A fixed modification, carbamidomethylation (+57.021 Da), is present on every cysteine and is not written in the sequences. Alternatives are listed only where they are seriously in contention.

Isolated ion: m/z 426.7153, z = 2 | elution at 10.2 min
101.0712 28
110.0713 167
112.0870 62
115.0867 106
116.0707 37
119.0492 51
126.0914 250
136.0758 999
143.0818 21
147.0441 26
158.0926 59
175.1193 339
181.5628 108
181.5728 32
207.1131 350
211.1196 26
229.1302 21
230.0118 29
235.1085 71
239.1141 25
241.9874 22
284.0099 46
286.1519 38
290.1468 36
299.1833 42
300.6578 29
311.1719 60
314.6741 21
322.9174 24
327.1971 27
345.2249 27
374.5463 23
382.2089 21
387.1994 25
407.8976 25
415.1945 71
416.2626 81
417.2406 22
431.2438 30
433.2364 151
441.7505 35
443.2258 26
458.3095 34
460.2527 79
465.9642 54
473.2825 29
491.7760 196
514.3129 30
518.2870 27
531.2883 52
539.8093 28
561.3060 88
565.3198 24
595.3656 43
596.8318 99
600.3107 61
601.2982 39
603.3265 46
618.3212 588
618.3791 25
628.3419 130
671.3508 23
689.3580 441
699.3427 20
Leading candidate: YAGTK[Acetyl]DR
Posterior probability: 0.99
Lower-ranked matches: nothing close
Modified residues: acetylation on K5
Monoisotopic mass: 851.4137 Da
Precursor mass error: +2.7 ppm
Matched intensity: 61%
Cleavages seen: 6 of 6
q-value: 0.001
Observed mass: 851.416 Da
Stretches of unproven order: none
Fragment assignments:
175.1193 y1
290.1468 y2
460.2527 y3
561.3060 y4
618.3212 y5
689.3580 y6
235.1085 b2
158.0926 y1-17
443.2258 y3-17
600.3107 y5-18
601.2982 y5-17
300.6578 y5-18^2+
671.3508 y6-18
207.1131 a2
112.0870 R-17 immonium
126.0914 K(ac)-17 immonium
136.0758 Y immonium

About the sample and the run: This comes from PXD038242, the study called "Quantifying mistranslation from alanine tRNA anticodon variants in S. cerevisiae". Sample from Saccharomyces cerevisiae. Sample conditions: material: cells; medium: medium lacking leucine and uracil. Digested with trypsin. Fragmentation by HCD; spectra measured on Orbitrap Eclipse.